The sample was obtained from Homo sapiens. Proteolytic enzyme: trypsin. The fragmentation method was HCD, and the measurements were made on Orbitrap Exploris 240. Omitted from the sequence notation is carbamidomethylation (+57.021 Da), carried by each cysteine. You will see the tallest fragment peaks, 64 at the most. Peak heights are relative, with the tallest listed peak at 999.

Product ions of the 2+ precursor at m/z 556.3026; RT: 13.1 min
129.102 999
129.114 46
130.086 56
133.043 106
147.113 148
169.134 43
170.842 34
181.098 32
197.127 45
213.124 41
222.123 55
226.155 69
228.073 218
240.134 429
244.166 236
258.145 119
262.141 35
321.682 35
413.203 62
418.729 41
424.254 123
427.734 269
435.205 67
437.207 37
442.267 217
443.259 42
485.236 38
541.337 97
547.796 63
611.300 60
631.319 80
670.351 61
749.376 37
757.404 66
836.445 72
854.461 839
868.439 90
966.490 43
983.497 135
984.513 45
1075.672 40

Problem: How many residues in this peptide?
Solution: The peptide is 10 residues long.

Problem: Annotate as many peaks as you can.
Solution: 147.113 y_1 +K, 244.166 y_2 +P, 442.267 y_4 +PT, 541.337 y_5 +V, 757.404 y_7 +SE, 854.461 y_8 +P, 427.734 y_8 2+, 983.497 y_9 +E, 258.145 b_2 +KE, 868.439 b_8, 129.102 y_1-H2O, 130.086 y_1-NH3, 226.155 y_2-H2O, 424.254 y_4-H2O, 836.445 y_8-H2O, 418.729 y_8-H2O 2+, 240.134 b_2-H2O, 749.376 b_7-H2O, 547.796 parent-NH3 2+, 169.134 int VP-CO, 197.127 int VP, 413.203 int PSEV, 611.300 int PSEVPT

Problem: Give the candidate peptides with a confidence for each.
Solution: {"KEPSEVPTPK": "almost certain, 99%"}

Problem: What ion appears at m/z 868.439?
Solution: Assignment for m/z 868.439: b_8, i.e. the first 8 residues (KEPSEVPT), charge 1+.

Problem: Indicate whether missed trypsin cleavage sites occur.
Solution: 1 left uncut: after K1.

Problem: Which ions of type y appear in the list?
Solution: y1, y2, y4, y5, y7, y8 and y9.